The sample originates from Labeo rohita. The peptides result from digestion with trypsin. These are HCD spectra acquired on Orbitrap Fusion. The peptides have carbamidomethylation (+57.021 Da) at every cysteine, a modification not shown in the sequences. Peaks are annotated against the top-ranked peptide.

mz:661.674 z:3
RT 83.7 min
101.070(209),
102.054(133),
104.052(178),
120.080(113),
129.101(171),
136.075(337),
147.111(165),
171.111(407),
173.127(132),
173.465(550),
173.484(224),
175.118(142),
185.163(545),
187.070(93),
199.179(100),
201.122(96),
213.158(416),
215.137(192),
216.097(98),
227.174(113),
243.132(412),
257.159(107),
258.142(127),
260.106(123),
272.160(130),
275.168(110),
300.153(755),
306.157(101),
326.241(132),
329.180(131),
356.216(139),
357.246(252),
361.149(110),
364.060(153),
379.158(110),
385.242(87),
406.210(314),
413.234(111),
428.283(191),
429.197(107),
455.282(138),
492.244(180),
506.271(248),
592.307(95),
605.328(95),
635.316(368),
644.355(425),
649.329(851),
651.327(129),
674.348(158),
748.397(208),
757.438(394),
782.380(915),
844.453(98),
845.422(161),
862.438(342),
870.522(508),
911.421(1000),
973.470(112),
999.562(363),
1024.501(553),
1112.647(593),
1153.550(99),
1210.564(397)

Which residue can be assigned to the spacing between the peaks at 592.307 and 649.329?
Gap: 57.022 | Match: glycine (G) | Residue mass: 57.021

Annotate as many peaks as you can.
{"y1 +K": 147.111, "y2 +Q": 275.168, "y3 +M": 406.210, "y5 +SV": 592.307, "y6 +G": 649.329, "y7 +V": 748.397, "y8 +N": 862.438, "b3 +YSQ": 379.158, "b4 +L": 492.244, "b5 +L": 605.328, "y1-H2O": 129.101, "y2-H2O": 257.159, "y2-NH3": 258.142, "y8-NH3": 845.422, "y9-NH3": 973.470, "b3-H2O": 361.149, "b6-H2O": 674.348, "b8-H2O": 844.453, "int(SQL)": 329.180, "immonium Q": 101.070, "immonium M": 104.052, "immonium Y": 136.075}

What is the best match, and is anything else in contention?
YSQLLSIGMQNVGSVMQK (0.99)
Looks chimeric with: LGELEFESLMR, charge 2, m/z 662.34; its peaks: b2 171.111, y1 175.118, b3 300.153, y2 306.157, b4 413.234, y4 506.271, y5 635.316, y6 782.380, y7 911.421, y8 1024.501, y9 1153.550, y10 1210.564